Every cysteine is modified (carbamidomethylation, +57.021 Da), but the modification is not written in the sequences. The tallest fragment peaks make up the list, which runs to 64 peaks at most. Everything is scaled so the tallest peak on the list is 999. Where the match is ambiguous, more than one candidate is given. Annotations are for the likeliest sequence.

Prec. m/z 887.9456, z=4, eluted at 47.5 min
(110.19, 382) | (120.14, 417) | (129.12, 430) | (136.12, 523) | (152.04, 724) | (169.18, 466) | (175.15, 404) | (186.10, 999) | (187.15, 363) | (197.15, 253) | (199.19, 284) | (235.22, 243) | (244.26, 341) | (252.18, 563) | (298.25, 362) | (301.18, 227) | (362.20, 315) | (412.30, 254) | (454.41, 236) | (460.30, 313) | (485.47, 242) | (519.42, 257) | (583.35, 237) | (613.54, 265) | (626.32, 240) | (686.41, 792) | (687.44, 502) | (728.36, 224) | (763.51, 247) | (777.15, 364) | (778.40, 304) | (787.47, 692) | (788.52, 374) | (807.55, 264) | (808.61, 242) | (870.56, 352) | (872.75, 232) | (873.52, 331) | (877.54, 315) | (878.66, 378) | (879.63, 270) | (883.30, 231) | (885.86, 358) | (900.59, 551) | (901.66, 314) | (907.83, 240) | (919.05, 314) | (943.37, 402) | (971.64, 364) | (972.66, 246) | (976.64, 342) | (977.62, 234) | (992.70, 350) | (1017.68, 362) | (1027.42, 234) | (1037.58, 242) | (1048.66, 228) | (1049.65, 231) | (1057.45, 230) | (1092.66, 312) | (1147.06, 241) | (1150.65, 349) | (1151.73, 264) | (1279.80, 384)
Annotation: 244.26 (y2), 728.36 (y7), 900.59 (y9), 1048.66 (y21²⁺), 1027.42 (b19²⁺), 412.30 (y4-H2O), 583.35 (y6-NH3), 129.12 (y1-H2O or b2²⁺), 901.66 (y9 M+1)
Possible sequences: {"QQALINGEWLDANNGEAIDVTNPANGDKLGSVPK": "toss-up, 45%"}
Observed mass: 3547.753 Da

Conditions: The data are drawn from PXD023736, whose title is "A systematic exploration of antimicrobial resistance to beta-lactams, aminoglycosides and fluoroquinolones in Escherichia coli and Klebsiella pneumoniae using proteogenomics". Source organism: Escherichia coli. Experimental condition: material: cell pellet; medium: Mueller-Hinton II broth; time: overnight culture. Peptides were generated by digestion with trypsin. Instrument: Orbitrap Fusion Lumos (fragmentation by HCD). Fragment tolerance: 0.5 m/z.